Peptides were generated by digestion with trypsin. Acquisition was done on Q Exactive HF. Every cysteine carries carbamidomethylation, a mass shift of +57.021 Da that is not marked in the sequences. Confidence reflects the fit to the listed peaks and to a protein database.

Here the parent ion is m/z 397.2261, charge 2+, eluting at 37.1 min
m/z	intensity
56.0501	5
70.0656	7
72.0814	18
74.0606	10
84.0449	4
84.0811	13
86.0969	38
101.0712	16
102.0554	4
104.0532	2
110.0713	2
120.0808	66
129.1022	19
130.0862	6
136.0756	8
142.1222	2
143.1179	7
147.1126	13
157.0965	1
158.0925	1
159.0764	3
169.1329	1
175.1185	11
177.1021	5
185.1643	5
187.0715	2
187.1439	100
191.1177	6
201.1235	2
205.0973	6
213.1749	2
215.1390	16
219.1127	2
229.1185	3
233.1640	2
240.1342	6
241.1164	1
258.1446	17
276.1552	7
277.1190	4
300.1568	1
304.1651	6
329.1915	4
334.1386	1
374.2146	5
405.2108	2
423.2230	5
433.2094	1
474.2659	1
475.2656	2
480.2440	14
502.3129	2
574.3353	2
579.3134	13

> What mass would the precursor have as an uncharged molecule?
The neutral mass is 792.438 Da, from (m/z − 1.00728) × 2.

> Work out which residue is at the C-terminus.
Lysine, i.e. K.

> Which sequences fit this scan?
TLVGFEK
Probability correct: 99%

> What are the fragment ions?
72.0814 = V immonium, 74.0606 = a1, 84.0449 = E-H2O immonium, 84.0811 = K-NH3 immonium, 86.0969 = L/I immonium, 102.0554 = E immonium, 120.0808 = F immonium, 129.1022 = y1-H2O, 130.0862 = y1-NH3, 147.1126 = y1, 157.0965 = VG internal, 177.1021 = GF-CO internal, 187.1439 = a2, 205.0973 = GF internal, 215.1390 = b2, 258.1446 = y2-H2O, 276.1552 = y2, 277.1190 = FE internal, 304.1651 = VGF internal, 334.1386 = GFE internal, 405.2108 = y3-H2O, 423.2230 = y3, 433.2094 = VGFE internal, 480.2440 = y4, 579.3134 = y5

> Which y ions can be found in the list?
y1, y2, y3, y4 and y5.

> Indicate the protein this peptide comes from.
Phosphomannomutase / phosphoglucomutase (SAMN04488557_4163, A0A1I7NWU2, Hyphomicrobium facile), residues 339 to 345.